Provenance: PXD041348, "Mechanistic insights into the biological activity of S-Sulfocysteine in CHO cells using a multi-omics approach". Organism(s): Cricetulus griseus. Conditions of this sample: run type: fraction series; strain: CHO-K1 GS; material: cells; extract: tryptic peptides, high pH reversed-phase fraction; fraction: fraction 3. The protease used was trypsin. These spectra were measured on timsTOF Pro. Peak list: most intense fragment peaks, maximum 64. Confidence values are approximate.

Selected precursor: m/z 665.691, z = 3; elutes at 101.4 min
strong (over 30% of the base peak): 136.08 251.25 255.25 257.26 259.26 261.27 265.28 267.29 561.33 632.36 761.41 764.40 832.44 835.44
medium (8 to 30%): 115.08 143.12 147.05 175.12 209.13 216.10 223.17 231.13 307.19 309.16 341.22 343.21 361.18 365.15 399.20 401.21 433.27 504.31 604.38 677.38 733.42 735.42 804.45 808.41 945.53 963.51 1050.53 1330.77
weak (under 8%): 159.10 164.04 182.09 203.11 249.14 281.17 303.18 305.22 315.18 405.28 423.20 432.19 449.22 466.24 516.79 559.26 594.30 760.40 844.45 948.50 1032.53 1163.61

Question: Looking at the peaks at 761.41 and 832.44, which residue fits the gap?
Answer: The distance between the peaks is 71.03, which fits the residue mass of alanine (A), 71.04.

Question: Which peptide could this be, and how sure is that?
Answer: [+304.2071]-QAGAEALSQAVAQYQR
Certainty: 99%

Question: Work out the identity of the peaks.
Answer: 175.12 [y1], 303.18 [y2], 466.24 [y3], 594.30 [y4], 764.40 [y6], 835.44 [y7], 963.51 [y8], 1050.53 [y9], 1163.61 [y10], 433.27 [b1], 504.31 [b2], 561.33 [b3], 632.36 [b4], 761.41 [b5], 832.44 [b6], 945.53 [b7], 449.22 [y3-NH3], 1032.53 [y9-H2O], 405.28 [a1], 604.38 [a4], 733.42 [a5], 804.45 [a6], 136.08 [imm. Y], 305.22 [whole tag]

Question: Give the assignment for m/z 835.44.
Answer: The ion at m/z 835.44 is y7, corresponding to the last 7 residues (AVAQYQR), charge 1+.

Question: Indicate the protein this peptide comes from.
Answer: Translational activator GCN1 (I79_001227, G3GU75), residues 1181 to 1196; the same sequence is also encoded elsewhere (other genes: 2).

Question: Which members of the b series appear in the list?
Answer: b1, b2, b3, b4, b5, b6 and b7.

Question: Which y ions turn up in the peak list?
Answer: y1, y2, y3, y4, y6, y7, y8, y9 and y10.